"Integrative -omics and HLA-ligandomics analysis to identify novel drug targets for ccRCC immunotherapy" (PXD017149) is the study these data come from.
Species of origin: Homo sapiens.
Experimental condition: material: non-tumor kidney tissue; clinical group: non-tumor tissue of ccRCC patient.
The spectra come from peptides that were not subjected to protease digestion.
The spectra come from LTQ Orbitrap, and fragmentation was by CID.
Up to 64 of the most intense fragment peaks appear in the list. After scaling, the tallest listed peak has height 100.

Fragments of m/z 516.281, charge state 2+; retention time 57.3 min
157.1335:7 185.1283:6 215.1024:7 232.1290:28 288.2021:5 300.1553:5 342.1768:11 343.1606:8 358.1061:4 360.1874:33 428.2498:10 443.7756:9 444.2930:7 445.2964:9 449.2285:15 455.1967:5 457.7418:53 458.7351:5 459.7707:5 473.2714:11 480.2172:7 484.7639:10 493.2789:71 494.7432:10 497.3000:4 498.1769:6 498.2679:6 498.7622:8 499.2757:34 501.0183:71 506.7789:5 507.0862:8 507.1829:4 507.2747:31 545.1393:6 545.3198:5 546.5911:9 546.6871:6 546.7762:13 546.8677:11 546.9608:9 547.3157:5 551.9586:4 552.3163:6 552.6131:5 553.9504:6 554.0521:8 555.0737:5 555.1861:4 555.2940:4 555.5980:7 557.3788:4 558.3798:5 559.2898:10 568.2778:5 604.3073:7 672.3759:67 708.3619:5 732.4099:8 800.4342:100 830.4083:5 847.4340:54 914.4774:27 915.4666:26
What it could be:
  ALDKMLQNV	high
PTMs: none
Formula: C44H78N12O14S
Matched intensity: 53%
Backbone bonds with an ion: 7 of 8
Protein's organism: Homo sapiens
Observed mass: 1030.547 Da
Stretches of unproven order: A1-L2
Peak identities: 157.1335 = a2; 185.1283 = b2; 215.1024 = y2-NH3; 232.1290 = y2; 300.1553 = b3; 342.1768 = y3-H2O; 343.1606 = y3-NH3; 360.1874 = y3; 428.2498 = b4; 449.2285 = b8-NH3++; 457.7418 = b8++; 473.2714 = y4; 507.2747 = parent-H2O++; 559.2898 = b5; 604.3073 = y5; 672.3759 = b6; 732.4099 = y6; 800.4342 = b7; 830.4083 = y7-NH3; 847.4340 = y7; 914.4774 = b8